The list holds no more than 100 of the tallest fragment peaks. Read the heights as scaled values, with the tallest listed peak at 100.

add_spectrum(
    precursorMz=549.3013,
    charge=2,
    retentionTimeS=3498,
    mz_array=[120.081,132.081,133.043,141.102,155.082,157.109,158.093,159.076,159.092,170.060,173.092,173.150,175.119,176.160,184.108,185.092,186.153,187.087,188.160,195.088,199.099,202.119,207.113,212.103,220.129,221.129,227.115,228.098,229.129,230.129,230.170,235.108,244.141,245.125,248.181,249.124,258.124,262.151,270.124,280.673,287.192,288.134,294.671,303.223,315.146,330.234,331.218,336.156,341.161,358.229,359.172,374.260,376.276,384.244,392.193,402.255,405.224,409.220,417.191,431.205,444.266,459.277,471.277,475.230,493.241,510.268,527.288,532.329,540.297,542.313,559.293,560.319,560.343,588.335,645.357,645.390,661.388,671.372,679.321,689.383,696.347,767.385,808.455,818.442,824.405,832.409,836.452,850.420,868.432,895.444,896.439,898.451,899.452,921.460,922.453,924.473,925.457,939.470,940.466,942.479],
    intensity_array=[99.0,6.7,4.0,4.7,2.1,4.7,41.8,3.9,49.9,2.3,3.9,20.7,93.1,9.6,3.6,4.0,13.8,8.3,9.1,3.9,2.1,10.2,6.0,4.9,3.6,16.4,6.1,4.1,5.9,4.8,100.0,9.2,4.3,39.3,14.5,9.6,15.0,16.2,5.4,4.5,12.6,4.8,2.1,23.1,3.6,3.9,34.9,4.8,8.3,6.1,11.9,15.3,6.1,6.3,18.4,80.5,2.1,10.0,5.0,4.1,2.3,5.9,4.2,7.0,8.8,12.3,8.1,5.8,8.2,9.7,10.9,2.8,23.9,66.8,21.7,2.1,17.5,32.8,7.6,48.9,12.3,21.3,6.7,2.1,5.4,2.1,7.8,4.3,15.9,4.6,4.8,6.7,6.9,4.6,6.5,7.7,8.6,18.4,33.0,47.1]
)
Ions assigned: 175.119 = y1 +R, 262.151 = y2 +S, 409.220 = y3 +F, 510.268 = y4 +T, 696.347 = y5 +W, 767.385 = y6 +A, 331.218 = b1 +(+229.16)-T, 402.255 = b2 +A, 588.335 = b3 +W, 689.383 = b4 +T, 836.452 = b5 +F, 157.109 = y1-H2O, 158.093 = y1-NH3, 244.141 = y2-H2O, 245.125 = y2-NH3, 392.193 = y3-NH3, 493.241 = y4-NH3, 679.321 = y5-NH3, 384.244 = b2-H2O, 671.372 = b4-H2O, 818.442 = b5-H2O, 303.223 = a1, 374.260 = a2, 560.343 = a3, 661.388 = a4, 808.455 = a5, 540.297 = parent-H2O(2+), 207.113 = internal FS-CO, 221.129 = internal TF-CO, 230.129 = internal AW-CO, 235.108 = internal FS, 249.124 = internal TF, 258.124 = internal AW, 270.124 = internal WT-H2O, 288.134 = internal WT, 336.156 = internal TFS, 341.161 = internal AWT-H2O, 359.172 = internal AWT, 120.081 = immonium F, 159.092 = immonium W, 230.170 = whole tag
Top candidate: (+229.16)-TAWTFSR
ID confidence: 0.99
Mods: a TMT 6/10/11-plex tag on the N-terminus
Bonds covered: 6 of 6
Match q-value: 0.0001
Order not shown by the fragments: none

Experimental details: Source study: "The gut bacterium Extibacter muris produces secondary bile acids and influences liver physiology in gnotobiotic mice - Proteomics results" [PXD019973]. Sample origin: Mus musculus. Sample conditions: material: liver. Cleavage enzyme: trypsin. Measured on Q Exactive HF.